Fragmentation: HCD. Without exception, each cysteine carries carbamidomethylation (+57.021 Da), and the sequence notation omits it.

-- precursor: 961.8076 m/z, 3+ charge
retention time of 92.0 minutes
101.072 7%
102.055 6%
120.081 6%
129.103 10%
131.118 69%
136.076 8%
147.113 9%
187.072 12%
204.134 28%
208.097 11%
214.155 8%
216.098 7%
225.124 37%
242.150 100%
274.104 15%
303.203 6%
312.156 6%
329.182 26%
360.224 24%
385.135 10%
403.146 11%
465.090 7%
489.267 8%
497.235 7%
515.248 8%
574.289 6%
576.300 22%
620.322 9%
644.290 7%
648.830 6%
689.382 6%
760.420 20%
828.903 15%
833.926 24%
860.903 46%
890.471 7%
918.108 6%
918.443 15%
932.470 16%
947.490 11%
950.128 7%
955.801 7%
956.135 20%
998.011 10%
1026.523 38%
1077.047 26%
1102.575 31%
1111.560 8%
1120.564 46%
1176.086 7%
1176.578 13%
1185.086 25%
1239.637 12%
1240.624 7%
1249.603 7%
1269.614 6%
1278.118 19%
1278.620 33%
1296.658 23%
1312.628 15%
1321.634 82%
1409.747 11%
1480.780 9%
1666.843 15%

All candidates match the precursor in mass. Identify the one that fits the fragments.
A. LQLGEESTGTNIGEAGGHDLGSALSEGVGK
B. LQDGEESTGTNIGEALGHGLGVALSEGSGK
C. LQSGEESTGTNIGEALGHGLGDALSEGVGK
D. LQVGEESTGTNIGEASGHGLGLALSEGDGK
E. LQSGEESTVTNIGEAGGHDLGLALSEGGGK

C (LQSGEESTGTNIGEALGHGLGDALSEGVGK). The number of matched b and y ions is 10 for A, 4 for B, 32 for C, 4 for D and 13 for E.

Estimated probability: 99%
Peak labels: {"immonium Q": 101.072, "immonium E": 102.055, "y1-H2O": 129.103, "y1": 147.113, "internal GE": 187.072, "y2": 204.134, "a2": 214.155, "internal QS": 216.098, "b2-NH3": 225.124, "b2": 242.150, "internal SGE": 274.104, "y3": 303.203, "b3-NH3": 312.156, "b3": 329.182, "y4": 360.224, "internal SGEE": 403.146, "y5": 489.267, "b5-H2O": 497.235, "b5": 515.248, "y6": 576.300, "y13++": 620.322, "b6": 644.290, "y14++": 648.830, "y7": 689.382, "y8": 760.420, "y18++": 833.926, "y19++": 890.471, "y10": 932.470, "y20++": 947.490, "precursor-H2O+++": 955.801, "precursor-NH3+++": 956.135, "y21++": 998.011, "y22++": 1026.523, "y23++": 1077.047, "y12": 1102.575, "y24-H2O++": 1111.560, "y24++": 1120.564, "y25-H2O++": 1176.086, "y25-NH3++": 1176.578, "y25++": 1185.086, "y13": 1239.637, "y26++": 1249.603, "y27-NH3++": 1269.614, "y27++": 1278.118, "y27++ M+1": 1278.620, "y14": 1296.658, "y28-H2O++": 1312.628, "y28++": 1321.634, "y15": 1409.747, "y16": 1480.780, "y18": 1666.843}